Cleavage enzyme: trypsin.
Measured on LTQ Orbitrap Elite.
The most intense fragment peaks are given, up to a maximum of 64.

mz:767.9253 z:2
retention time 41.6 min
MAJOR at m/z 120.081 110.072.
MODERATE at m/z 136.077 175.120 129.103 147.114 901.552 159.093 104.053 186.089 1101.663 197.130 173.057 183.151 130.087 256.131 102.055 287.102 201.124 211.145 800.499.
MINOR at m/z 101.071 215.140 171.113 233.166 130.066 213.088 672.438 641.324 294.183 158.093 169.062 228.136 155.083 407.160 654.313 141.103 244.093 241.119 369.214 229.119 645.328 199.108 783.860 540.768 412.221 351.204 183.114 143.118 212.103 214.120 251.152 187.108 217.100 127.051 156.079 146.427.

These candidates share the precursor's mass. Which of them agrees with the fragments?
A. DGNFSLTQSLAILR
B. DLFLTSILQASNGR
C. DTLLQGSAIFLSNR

Answer: A
Count of matched b and y ions: 7 for A, 2 for B and 1 for C.

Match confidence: 99%
Peaks accounted for: 101.071: imm Q | 120.081: imm F | 158.093: y1-NH3 | 173.057: b2 | 175.120: y1 | 287.102: b3 | 672.438: y6 | 800.499: y7 | 901.552: y8 | 1101.663: y10